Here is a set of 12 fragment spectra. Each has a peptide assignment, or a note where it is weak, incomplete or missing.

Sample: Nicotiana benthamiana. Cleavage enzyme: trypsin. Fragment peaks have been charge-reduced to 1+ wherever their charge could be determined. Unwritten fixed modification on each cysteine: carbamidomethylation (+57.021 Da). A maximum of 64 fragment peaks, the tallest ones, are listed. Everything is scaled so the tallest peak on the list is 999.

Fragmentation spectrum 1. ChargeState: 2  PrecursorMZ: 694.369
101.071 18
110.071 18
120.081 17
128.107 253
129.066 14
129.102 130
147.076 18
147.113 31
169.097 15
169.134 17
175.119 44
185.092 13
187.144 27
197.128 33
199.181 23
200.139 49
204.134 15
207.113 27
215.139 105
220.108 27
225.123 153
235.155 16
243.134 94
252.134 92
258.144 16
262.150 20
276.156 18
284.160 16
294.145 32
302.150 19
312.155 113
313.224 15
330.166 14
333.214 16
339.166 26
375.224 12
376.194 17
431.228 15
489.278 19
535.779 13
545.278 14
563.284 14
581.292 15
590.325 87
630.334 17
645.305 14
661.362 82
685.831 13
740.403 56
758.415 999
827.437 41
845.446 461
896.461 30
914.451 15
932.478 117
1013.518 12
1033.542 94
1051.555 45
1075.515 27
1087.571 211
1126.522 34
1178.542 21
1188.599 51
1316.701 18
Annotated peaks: nothing assigned
Suggested sequence: unknown

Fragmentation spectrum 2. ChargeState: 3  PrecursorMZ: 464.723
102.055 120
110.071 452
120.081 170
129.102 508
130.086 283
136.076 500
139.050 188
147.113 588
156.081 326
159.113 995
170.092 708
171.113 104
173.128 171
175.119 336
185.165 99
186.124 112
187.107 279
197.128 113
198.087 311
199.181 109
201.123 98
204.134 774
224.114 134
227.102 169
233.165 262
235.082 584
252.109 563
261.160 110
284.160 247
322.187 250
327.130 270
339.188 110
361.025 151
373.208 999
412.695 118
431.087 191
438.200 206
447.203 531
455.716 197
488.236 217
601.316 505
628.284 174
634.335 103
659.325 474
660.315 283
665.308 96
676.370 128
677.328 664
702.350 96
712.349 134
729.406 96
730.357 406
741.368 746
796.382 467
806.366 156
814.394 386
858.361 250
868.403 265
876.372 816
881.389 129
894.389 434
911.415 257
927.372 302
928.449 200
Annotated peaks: nothing assigned
Suggested sequence: no confident match

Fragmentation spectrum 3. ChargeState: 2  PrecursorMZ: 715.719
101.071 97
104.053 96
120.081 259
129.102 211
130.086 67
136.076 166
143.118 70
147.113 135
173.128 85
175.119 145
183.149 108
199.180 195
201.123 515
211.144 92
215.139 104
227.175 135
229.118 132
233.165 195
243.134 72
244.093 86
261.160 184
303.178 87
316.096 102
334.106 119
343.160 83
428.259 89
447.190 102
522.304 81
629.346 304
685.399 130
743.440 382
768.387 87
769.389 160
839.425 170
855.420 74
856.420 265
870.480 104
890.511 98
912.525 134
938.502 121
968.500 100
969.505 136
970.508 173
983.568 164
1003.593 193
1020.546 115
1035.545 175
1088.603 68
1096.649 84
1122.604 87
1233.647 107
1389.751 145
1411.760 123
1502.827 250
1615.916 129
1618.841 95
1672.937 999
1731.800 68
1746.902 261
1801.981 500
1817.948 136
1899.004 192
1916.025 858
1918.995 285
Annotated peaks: nothing assigned
Suggested sequence: no reliable match

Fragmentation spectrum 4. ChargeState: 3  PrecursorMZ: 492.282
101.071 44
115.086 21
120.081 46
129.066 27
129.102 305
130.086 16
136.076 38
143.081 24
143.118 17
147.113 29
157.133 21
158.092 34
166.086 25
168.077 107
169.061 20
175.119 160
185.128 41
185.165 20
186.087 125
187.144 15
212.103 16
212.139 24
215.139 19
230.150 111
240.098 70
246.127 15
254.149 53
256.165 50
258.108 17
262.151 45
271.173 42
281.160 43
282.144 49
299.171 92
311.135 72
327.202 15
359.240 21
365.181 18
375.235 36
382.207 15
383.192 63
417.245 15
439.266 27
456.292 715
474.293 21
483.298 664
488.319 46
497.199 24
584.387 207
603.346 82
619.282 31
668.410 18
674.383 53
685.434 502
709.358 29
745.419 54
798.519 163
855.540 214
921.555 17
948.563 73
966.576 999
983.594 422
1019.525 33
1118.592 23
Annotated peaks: nothing assigned
Suggested sequence: none found

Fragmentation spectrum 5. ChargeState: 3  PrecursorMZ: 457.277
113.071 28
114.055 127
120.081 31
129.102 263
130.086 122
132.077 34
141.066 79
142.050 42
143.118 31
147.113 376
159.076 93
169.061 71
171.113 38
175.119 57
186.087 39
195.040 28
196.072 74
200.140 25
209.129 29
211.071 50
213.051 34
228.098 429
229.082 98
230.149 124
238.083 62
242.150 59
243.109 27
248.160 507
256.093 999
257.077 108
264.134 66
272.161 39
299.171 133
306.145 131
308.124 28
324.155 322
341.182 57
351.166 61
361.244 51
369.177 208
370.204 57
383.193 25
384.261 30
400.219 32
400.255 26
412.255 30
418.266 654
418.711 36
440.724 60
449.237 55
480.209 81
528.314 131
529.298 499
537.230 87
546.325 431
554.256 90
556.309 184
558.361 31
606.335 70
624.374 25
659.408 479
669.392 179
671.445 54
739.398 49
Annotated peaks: nothing assigned
Suggested sequence: no confident match

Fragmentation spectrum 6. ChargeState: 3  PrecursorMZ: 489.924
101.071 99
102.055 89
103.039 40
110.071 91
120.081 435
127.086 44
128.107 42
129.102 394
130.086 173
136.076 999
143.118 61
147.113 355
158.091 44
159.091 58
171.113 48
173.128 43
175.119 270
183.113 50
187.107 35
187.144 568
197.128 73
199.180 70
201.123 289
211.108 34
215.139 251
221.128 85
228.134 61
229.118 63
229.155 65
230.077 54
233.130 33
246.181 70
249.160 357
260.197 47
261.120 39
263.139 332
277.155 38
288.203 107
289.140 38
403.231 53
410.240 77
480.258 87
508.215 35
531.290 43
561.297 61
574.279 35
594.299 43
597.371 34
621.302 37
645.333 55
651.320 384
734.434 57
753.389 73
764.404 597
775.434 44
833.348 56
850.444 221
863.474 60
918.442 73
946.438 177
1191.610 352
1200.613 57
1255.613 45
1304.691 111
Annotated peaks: 102.055 Imm-E, 110.071 Imm-H, 129.102 y1-18, 130.086 y1-17, 136.076 Imm-Y, 147.113 y1, 228.134 internal LGG, 229.155 y2-17, 230.077 internal GGD, 246.181 y2, 249.160 a2, 277.155 b2, 597.371 y5, 734.434 y6, 863.474 y7, 1191.610 y11, 1304.691 y12
Suggested sequence: YLGGDVEHTHLVK (confident)
Matched intensity: 38%

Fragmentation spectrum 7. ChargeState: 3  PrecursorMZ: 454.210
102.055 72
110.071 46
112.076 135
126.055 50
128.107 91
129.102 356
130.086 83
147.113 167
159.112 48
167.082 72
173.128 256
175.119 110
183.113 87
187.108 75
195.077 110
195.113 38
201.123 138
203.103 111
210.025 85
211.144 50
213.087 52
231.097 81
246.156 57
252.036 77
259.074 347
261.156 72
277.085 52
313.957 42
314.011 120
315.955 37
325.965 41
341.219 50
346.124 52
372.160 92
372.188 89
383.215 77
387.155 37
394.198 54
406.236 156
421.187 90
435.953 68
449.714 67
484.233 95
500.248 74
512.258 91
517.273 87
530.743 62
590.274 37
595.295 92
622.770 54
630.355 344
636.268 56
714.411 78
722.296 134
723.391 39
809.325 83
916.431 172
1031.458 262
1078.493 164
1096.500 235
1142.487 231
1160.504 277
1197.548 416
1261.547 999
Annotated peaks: 102.055 Imm-E, 110.071 Imm-H, 173.128 a2, 175.119 y1, 183.113 b2-18, 201.123 b2, 246.156 y2, 346.124 internal TED, 383.215 y3, 394.198 y6^2, 421.187 y10^3, 449.714 y7-18^2, 512.258 y4, 595.295 y5-64, 622.770 y10-17^2, 723.391 y6-64, 916.431 y7, 1031.458 y8, 1096.500 y9-64, 1142.487 y9-18, 1160.504 y9, 1197.548 y10-64, 1261.547 y10
Suggested sequence: VTEDEKM[Oxidation]EHAR (confident)
Matched intensity: 49%

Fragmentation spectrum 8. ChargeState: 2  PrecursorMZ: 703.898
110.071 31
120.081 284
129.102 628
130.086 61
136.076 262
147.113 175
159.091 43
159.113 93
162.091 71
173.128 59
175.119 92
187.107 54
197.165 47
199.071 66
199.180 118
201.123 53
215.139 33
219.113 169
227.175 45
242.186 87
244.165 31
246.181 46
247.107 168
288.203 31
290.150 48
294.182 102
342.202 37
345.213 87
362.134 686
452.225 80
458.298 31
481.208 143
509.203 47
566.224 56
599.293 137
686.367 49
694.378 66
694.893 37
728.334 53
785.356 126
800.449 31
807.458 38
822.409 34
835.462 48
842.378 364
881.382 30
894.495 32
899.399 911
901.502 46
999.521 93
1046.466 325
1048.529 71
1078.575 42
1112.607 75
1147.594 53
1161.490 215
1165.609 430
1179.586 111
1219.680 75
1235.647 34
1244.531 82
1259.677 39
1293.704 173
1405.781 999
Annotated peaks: 120.081 Imm-F, 129.102 y1-18, 130.086 y1-17, 147.113 y1, 242.186 b2, 246.181 y2, 694.893 prec-18^2, 1048.529 b9, 1078.575 y9, 1147.594 y10-18, 1165.609 y10, 1293.704 y11
Suggested sequence: LKSDTNLFEIVK (confident)
Matched intensity: 23%

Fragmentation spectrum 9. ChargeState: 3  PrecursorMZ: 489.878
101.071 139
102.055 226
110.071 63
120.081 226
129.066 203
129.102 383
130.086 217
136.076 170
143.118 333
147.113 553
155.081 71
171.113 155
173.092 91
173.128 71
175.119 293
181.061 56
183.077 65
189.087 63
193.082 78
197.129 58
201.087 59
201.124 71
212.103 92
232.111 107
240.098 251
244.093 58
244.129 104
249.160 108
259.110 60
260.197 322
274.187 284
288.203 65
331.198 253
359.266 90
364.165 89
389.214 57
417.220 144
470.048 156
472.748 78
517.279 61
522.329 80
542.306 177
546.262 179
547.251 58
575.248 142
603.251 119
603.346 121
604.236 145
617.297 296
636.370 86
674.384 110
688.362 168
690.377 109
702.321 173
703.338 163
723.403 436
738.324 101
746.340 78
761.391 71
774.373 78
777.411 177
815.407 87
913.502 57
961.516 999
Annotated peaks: 101.071 a1, 102.055 Imm-E, 175.119 y1, 244.093 b2, 417.220 y3, 546.262 y4, 547.251 a5, 575.248 b5, 617.297 y5, 746.340 y6
Suggested sequence: QDAIM[Oxidation]M[Oxidation]EAENQR (probable)
Matched intensity: 16%

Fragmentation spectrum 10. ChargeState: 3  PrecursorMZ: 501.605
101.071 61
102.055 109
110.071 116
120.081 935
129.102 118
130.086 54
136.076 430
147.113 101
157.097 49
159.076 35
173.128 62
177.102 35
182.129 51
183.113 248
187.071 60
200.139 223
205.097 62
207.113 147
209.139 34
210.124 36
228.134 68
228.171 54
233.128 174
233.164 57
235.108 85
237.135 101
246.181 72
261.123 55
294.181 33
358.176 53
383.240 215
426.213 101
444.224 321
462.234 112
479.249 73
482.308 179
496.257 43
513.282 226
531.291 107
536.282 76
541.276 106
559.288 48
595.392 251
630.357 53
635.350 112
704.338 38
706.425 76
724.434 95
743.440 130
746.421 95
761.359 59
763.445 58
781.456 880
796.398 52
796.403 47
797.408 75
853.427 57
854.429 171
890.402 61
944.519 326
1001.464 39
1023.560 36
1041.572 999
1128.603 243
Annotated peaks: 101.071 a1, 102.055 Imm-E, 110.071 Imm-H, 120.081 Imm-F, 129.102 y1-18, 130.086 y1-17, 136.076 Imm-Y, 147.113 y1, 159.076 internal GE-28, 187.071 internal GE, 200.139 a2, 207.113 internal FS-28, 209.139 internal VH-28, 210.124 b2-18, 228.134 b2, 228.171 y2-18, 233.128 internal PY-28, 235.108 internal FS, 237.135 internal VH, 246.181 y2, 261.123 internal PY, 358.176 b3-17, 383.240 y3, 444.224 b4-18, 462.234 b4, 482.308 y4, 531.291 a5, 541.276 b5-18, 559.288 b5, 595.392 y5, 704.338 b6-18, 706.425 y6-18, 724.434 y6, 761.359 b7-18, 763.445 y7-18, 781.456 y7, 890.402 b8-18, 944.519 y8, 1023.560 y9-18, 1041.572 y9, 1128.603 y10
Suggested sequence: QVFSPYGELVHVK (confident)
Matched intensity: 79%

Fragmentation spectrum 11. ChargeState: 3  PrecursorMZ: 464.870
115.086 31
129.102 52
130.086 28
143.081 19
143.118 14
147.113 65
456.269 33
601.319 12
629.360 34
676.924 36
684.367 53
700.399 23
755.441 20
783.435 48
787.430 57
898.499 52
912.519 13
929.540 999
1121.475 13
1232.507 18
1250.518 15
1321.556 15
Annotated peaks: 115.086 a2, 129.102 y1-18, 130.086 y1-17, 143.081 b2, 147.113 y1, 684.367 y7-64, 1121.475 y10, 1232.507 y11-18, 1250.518 y11, 1321.556 y12
Suggested sequence: AAEDEEM[Oxidation]GPDGKK (probable)
Matched intensity: 19%

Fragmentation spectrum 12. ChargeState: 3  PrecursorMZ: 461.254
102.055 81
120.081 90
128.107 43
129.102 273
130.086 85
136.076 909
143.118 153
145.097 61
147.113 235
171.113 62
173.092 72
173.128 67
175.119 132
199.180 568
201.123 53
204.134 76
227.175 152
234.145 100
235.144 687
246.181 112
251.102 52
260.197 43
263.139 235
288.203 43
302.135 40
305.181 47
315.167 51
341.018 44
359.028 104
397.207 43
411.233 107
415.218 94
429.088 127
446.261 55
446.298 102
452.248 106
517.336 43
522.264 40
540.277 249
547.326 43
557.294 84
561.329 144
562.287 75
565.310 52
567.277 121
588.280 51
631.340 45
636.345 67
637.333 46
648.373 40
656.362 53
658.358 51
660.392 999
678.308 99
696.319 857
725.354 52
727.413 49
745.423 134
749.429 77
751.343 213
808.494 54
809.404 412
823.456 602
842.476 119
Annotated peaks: 102.055 Imm-E, 129.102 y1-18, 130.086 y1-17, 147.113 y1, 260.197 y2, 411.233 b4, 522.264 b5-18, 540.277 b5, 547.326 y4, 631.340 y5-17, 637.333 b6, 648.373 y5, 727.413 y6-18, 745.423 y6, 842.476 y7
Suggested sequence: KPNAEPPTWTLK (probable)
Matched intensity: 16%